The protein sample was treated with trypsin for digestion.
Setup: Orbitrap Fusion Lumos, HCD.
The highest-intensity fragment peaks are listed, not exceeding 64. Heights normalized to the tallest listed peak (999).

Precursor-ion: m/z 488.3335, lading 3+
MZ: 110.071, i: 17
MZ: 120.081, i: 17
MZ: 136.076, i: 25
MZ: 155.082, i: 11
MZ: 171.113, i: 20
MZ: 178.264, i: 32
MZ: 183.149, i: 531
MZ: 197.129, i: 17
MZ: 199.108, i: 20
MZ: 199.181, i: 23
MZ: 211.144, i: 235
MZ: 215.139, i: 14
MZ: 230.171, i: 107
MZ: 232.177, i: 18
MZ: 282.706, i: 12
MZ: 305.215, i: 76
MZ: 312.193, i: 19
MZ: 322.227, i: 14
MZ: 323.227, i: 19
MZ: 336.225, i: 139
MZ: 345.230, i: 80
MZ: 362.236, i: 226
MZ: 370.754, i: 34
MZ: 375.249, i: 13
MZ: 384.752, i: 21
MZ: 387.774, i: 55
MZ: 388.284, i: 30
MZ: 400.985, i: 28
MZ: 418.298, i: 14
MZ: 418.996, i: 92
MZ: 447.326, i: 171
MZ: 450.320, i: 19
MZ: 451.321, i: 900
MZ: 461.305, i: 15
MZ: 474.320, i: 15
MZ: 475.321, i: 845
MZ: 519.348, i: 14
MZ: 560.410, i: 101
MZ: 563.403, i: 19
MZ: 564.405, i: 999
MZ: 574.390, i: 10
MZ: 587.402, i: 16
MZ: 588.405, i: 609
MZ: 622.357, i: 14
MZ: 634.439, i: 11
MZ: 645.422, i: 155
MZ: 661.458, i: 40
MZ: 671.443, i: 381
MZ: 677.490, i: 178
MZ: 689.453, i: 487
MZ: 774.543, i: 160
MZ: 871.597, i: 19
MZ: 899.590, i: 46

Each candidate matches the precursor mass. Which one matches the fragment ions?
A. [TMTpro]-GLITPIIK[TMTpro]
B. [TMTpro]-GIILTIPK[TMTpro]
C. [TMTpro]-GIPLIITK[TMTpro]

A, sequence [TMTpro]-GLITPIIK[TMTpro]. Matching b and y ions: 11 for A, 5 for B and 3 for C.

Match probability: 0.99
Labelled peaks: int TP-CO (171.113), int PI-CO (183.149), int IT-H2O (197.129), int TP (199.108), int PI (211.144), int IT (215.139), y2^2+ (282.706), whole tag (305.215), int ITP (312.193), b1 (362.236), y4^2+ (387.774), a2 (447.326), y1 (451.321), b2 (475.321), a3 (560.410), y2 (564.405), b3 (588.405), a4 (661.458), b4-H2O (671.443), y3 (677.490), b4 (689.453), y4 (774.543), a6 (871.597), b6 (899.590)